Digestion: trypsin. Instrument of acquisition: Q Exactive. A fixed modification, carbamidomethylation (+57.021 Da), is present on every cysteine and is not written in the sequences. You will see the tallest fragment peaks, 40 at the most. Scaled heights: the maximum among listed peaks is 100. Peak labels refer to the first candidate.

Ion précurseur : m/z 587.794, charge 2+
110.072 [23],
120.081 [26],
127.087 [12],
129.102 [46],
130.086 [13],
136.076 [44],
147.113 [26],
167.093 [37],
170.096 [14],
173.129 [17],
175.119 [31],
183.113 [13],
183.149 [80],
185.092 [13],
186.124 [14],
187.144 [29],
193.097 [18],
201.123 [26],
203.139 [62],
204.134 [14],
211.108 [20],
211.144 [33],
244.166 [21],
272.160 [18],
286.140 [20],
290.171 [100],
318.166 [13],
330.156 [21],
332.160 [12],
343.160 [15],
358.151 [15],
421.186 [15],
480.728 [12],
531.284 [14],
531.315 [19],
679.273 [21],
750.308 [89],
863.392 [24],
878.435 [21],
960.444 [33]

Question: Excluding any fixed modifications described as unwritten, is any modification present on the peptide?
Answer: No modifications to list.

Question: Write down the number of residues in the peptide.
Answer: The peptide has 10 residues.

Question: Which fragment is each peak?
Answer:
421.186,y3 +MRD
679.273,y5 +EE
750.308,y6 +A
863.392,y7 +L
960.444,y8 +P
480.728,y8^2
187.144,a2

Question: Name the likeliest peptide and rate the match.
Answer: LTPLAEEMRD, almost certain, 99%

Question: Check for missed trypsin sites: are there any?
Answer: The enzyme failed to cut after R9, giving a count of 1.